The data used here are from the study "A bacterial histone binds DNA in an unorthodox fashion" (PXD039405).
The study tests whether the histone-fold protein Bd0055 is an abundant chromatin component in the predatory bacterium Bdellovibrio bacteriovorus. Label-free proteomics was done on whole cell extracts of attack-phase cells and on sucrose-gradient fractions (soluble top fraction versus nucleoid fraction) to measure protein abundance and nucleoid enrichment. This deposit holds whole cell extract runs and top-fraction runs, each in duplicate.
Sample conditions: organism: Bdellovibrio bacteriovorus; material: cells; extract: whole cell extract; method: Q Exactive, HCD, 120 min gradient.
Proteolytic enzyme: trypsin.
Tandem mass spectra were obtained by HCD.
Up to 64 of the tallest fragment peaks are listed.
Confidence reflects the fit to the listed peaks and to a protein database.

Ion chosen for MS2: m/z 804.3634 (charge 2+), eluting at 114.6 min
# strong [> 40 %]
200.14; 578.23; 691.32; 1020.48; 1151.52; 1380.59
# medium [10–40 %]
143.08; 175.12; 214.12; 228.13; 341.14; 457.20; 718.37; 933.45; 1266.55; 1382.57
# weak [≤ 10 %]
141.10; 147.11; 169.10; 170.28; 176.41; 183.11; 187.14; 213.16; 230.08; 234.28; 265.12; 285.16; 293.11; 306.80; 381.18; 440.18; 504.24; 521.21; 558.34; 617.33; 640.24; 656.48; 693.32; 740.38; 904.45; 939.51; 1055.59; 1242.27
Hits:
- NLNDMSEILGGC(cam)ER [confident, 99%]
PTMs: carbamidomethylation on C12 | Calculated monoisotopic mass: 1606.7079 Da | Error: +2.7 ppm | Explained intensity: 72% | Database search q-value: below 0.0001 | Order taken from the database: N1-L2, E7-I8, G11-E13
Fragment matches: y1 (175.12), y4 (521.21), y5 (578.23), y6 (691.32), y8 (933.45), y9 (1020.48), y10 (1151.52), y11 (1266.55), y12 (1380.59), b2 (228.13), b4 (457.20), b4-NH3 (440.18), a2 (200.14), int(ND) (230.08)